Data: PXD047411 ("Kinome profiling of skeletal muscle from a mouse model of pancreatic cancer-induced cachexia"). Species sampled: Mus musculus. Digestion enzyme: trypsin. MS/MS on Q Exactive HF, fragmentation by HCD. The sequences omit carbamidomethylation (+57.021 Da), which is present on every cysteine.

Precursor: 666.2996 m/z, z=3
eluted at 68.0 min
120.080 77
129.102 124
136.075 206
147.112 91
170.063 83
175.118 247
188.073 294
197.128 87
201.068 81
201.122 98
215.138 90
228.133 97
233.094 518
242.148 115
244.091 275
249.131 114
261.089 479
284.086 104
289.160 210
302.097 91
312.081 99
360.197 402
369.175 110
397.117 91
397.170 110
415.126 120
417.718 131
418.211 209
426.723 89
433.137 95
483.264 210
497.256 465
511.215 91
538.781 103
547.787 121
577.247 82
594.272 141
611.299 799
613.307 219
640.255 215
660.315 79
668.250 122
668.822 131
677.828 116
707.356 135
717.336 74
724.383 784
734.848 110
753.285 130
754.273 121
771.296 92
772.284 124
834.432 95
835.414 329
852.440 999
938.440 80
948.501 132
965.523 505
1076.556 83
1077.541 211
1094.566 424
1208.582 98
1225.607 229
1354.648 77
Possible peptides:
- MEGDLN(-nh3)EMEIQLNHANR | 0.55
Interpreted peaks:
mz,ion
175.118,y1
289.160,y2
360.197,y3
497.256,y4
249.131,y4(2+)
611.299,y5
724.383,y6
852.440,y7
426.723,y7(2+)
965.523,y8
483.264,y8(2+)
1094.566,y9
547.787,y9(2+)
1225.607,y10
613.307,y10(2+)
1354.648,y11
677.828,y11(2+)
261.089,b2
433.137,b4
772.284,b7
594.272,y5-NH3
707.356,y6-NH3
835.414,y7-NH3
418.211,y7-NH3(2+)
948.501,y8-NH3
1076.556,y9-H2O
1077.541,y9-NH3
538.781,y9-H2O(2+)
1208.582,y10-NH3
668.822,y11-H2O(2+)
717.336,y12-H2O(2+)
415.126,b4-H2O
754.273,b7-H2O
233.094,a2
228.133,LN internal
242.148,IQ internal
284.086,EGD-H2O internal
302.097,EGD internal